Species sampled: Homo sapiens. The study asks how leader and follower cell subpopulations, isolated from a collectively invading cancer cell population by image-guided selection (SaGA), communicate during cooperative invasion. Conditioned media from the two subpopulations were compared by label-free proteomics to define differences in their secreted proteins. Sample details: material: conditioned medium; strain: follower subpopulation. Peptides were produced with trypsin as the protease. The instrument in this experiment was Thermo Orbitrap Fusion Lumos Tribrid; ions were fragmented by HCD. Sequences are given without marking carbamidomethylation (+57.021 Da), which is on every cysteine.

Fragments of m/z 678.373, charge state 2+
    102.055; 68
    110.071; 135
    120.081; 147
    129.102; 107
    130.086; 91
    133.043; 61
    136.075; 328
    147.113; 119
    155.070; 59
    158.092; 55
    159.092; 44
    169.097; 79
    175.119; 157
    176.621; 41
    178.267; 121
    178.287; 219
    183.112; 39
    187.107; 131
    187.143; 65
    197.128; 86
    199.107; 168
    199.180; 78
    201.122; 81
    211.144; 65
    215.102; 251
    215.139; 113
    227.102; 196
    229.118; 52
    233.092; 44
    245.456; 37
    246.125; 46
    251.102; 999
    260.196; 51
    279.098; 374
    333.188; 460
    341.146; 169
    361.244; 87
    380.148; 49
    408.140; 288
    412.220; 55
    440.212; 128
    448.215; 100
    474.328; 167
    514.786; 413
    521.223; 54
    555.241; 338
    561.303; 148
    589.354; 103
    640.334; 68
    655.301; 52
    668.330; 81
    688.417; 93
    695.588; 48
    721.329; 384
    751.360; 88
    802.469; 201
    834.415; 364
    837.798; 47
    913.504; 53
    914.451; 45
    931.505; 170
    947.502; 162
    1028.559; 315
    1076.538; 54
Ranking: {"VDIPENVDITLK": 0.99}
Formula: C60H102N14O21 | Cleavages seen: 10 of 11 | Measured neutral mass: 1354.731 Da
Ion assignments: 102.06 = E immonium, 129.10 = y1-H2O, 130.09 = y1-NH3, 147.11 = y1, 187.11 = a2, 215.10 = b2, 260.20 = y2, 341.15 = internal-PEN, 361.24 = y3, 440.21 = internal-PENV, 474.33 = y4, 514.79 = y9++, 555.24 = internal-PENVD, 589.35 = y5, 668.33 = b6, 688.42 = y6, 802.47 = y7, 913.50 = y8-H2O, 931.51 = y8, 1028.56 = y9